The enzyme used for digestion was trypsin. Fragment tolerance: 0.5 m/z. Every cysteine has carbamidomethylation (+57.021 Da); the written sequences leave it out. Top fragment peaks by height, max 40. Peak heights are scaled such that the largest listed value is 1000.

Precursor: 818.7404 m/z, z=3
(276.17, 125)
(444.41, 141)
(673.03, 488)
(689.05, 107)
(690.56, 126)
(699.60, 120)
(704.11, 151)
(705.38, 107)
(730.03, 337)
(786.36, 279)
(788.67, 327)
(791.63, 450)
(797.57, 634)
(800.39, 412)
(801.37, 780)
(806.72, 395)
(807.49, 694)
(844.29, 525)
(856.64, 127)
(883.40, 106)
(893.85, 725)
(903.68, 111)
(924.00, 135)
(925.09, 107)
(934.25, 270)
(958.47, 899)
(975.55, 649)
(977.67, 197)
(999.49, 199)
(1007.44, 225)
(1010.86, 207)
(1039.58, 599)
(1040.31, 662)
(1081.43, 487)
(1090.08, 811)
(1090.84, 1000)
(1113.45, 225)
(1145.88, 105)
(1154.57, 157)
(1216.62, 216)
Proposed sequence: M[Oxidation]QTYEVDLNKCGPMVLDALIK (very strong, 99%)
PTMs: oxidation on M1; Chemical formula: C106H176N26O34S3; Monoisotopic mass: 2453.2004 Da; Bonds covered: 12 of 20; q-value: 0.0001; Measured neutral mass: 2453.199 Da; Order taken from the database: M1-Q2, P13-D17, A18-K21
Interpreted peaks: {"276.17": "b2", "444.41": "y4", "673.03": "y12^2+", "699.60": "b11^2+", "730.03": "y13^2+", "786.36": "y14^2+", "844.29": "y15^2+", "883.40": "b7", "893.85": "y16^2+", "958.47": "y17^2+", "999.49": "y9", "1039.58": "y18^2+", "1090.08": "y19^2+", "1154.57": "b20^2+ or y20^2+", "1216.62": "y11"}